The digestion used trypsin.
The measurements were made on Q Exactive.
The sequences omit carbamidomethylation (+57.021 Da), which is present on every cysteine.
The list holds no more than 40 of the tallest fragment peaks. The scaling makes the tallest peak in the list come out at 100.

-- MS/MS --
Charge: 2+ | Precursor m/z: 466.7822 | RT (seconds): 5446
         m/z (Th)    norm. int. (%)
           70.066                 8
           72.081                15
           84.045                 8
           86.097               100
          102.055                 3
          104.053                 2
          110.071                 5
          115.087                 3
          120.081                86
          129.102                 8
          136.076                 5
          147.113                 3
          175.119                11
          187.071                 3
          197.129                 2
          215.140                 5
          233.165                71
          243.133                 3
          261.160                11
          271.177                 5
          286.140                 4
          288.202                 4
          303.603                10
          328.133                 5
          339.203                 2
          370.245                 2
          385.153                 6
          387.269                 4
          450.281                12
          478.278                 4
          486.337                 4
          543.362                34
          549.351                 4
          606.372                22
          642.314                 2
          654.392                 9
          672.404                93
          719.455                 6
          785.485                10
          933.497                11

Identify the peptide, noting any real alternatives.
FIEGVVLR (confident)

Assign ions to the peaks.
175.119 -> y1 | 288.202 -> y2 | 387.269 -> y3 | 486.337 -> y4 | 543.362 -> y5 | 672.404 -> y6 | 785.485 -> y7 | 261.160 -> b2 | 271.177 -> y2-NH3 | 370.245 -> y3-NH3 | 654.392 -> y6-H2O | 233.165 -> a2 | 187.071 -> int. EG | 215.140 -> int. IE-CO | 243.133 -> int. IE | 286.140 -> int. EGV | 72.081 -> immonium V | 84.045 -> immonium E-H2O | 86.097 -> immonium L/I | 102.055 -> immonium E | 120.081 -> immonium F

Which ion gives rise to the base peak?
The ion observed at m/z 86.097 is immonium L/I. It represents the immonium ion of leucine or isoleucine.

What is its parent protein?
Squalene monooxygenase (Sqle, P52020), residues 244 to 251.